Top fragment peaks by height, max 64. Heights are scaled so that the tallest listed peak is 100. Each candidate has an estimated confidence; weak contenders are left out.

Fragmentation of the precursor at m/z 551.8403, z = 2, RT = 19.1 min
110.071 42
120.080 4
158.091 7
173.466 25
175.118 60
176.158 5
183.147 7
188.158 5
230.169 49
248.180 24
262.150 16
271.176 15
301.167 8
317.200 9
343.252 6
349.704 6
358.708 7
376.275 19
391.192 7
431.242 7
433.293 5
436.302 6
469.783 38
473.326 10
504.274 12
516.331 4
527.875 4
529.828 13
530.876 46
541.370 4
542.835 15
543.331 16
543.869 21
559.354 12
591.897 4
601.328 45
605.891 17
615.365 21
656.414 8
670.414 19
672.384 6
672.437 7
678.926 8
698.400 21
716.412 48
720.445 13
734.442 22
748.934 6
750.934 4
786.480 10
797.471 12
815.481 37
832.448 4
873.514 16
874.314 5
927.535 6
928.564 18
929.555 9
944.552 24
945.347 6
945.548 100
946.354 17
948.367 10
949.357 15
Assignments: y(1)-NH3 (158.09) | y(1) (175.12) | whole tag (230.17) | y(2)-NH3 (271.18) | b(1) (317.20) | b(2) (431.24) | a(3) (516.33) | precursor-H2O^2+ (542.84) | precursor-NH3^2+ (543.33) | y(5) (559.35) | b(4) (615.37) | y(6) (672.44) | b(5)-H2O (698.40) | b(5) (716.41) | y(7) (786.48) | b(6)-H2O (797.47) | b(6) (815.48) | b(7) (928.56)
Proposed sequence: [+229.1629]-SNLATVLR, almost certain, 99%
PTMs: a TMT 6/10/11-plex tag on the N-terminus
Molecular formula: C45[13C]4H88N13[15N]O14
Monoisotopic mass: 1101.6709 Da
Mass error: -4.4 ppm
Backbone bonds with an ion: 7 of 7
Order not shown by the fragments: none

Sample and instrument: Material from Thermochaetoides thermophila was analysed. Recorded for this sample: strain: CGMCC 3.17990; material: mycelium; medium: CCM medium; time: 3 days growth; temperature: 30, 50 and 55 °C mixed in one TMT set; fraction: 7. Proteolytic enzyme: trypsin. For these measurements the instrument was Q Exactive Plus and fragmentation was done by HCD.